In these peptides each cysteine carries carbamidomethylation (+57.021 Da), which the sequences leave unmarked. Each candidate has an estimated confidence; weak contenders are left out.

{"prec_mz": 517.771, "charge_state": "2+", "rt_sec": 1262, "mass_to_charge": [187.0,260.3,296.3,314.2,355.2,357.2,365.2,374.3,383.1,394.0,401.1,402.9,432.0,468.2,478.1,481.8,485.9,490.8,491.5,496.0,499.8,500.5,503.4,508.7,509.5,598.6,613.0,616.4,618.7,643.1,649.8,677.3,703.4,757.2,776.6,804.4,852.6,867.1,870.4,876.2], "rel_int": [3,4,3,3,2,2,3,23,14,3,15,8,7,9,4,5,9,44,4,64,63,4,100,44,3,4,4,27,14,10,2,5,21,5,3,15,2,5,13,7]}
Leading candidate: ETTSLENLK
Estimated confidence: near certain, 99%
Lower-ranked matches: -
Modified residues: none | Intensity explained: 47% | Backbone bonds with an ion: 6 of 8 | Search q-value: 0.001 | Taxon: Acetobacterium wieringae | Measured neutral mass: 1033.527 Da | Stretches of unproven order: E1-T2, L8-K9
Assignments: 260.3 (y2), 314.2 (b3-18), 357.2 (y3-17), 374.3 (y3), 401.1 (b4-18), 402.9 (y7(2+)), 503.4 (y4), 508.7 (p-18(2+)), 616.4 (y5), 703.4 (y6), 804.4 (y7), 870.4 (b8-18)

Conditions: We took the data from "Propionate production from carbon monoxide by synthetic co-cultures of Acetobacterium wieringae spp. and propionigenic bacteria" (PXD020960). The study's record names Acetobacterium wieringae and Anaerotignum neopropionicum DSM 3847. Recorded for this sample: strain: Acetobacterium wieringae strain JM + Anaerotignum neopropionicum DSM 3847; material: cell pellet; treatment: carbon monoxide with 20 mM acetate; medium: basal medium with 1 mM formate, 0.1 g/L yeast extract, 20 mM acetate, CO/N2/CO2 (50:30:20) headspace; time: day 15; extract: SDS lysate, in-gel trypsin digest; fraction: gel slice 3. Protein digestion was performed with trypsin. Spectra were acquired by CID fragmentation; the instrument was LTQ Orbitrap. Fragment m/z values are accurate only to about 0.5.